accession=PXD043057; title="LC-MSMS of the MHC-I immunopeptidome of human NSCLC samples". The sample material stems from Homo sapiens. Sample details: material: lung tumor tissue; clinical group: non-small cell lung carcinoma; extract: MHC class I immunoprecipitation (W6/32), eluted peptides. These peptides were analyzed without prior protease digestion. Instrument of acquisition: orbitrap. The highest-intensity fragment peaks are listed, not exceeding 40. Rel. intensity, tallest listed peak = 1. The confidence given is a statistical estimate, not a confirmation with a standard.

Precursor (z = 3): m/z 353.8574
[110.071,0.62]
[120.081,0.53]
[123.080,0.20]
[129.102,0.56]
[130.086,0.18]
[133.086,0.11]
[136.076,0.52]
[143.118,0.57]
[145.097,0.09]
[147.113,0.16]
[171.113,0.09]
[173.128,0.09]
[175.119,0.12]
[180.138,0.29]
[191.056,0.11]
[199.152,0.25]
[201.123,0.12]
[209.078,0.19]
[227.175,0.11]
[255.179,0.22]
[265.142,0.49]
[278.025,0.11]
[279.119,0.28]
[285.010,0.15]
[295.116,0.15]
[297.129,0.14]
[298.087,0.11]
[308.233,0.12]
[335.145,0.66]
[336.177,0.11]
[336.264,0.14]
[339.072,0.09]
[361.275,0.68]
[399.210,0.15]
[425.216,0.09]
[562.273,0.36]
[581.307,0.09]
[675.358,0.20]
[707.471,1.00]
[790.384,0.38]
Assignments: 110.071 (imm. H); 143.118 (a2); 136.076 (imm. Y); 790.384 (y6); 562.273 (y4); 675.358 (y5); 399.210 (y3); 175.119 (y1); 171.113 (b2)
Suggested sequence: AVVDIYHSR (confidence 99%)
Chemical formula: C47H74N14O14
Theoretical neutral mass: 1058.5509 Da
Precursor error: -0.5 ppm
Backbone bonds with an ion: 6 of 8
Protein match: Transcriptional adapter 2-alpha (TADA2A, O75478)
Precursor neutral mass: 1058.550 Da
Order taken from the database: A1-V2, H7-S8